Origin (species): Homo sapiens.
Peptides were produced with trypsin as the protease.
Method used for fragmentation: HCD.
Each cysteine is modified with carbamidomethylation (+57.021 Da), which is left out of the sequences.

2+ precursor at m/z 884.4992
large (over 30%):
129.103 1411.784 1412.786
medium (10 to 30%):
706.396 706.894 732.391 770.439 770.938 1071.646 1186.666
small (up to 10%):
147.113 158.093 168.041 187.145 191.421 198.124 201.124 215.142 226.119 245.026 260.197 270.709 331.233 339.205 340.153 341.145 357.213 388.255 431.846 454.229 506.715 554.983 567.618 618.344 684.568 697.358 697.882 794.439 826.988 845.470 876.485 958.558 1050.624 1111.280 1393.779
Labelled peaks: 147.113 [y1 +K], 260.197 [y2 +I], 331.233 [y3 +A], 388.255 [y4 +G], 618.344 [y6 +TE], 732.391 [y7 +N], 845.470 [y8 +I], 958.558 [y9 +L], 1071.646 [y10 +L], 1186.666 [y11 +N(deam)], 1411.784 [y13 +PQ], 706.396 [y13++], 770.439 [y14++ +K], 826.988 [y15++ +L], 357.213 [b3 +DLK], 697.358 [b6 +PQN(deam)], 129.103 [y1-H2O], 1393.779 [y13-H2O], 697.882 [y13-NH3++], 339.205 [b3-H2O], 201.124 [a2], 198.124 [int. PQ-CO], 226.119 [int. PQ], 341.145 [int. PQN(deam)], 454.229 [int. PQN(deam)L], 706.894 [y13++ 13C], 770.938 [y14++ 13C], 1412.786 [y13 13C]
Best hit: DLKPQN(deam)LLINTEGAIK
Certainty: confident
PTMs: deamidation on N6
Theoretical neutral mass: 1766.9778 Da
Error: +3.4 ppm
Explained intensity: 92%
Bonds covered: 13 of 15
Protein: Cyclin-dependent kinase 2 (CDK2, P24941)
Location: 127-142
Protein's organism: Homo sapiens
Order not fixed by the main ion series: P4-Q5, T11-E12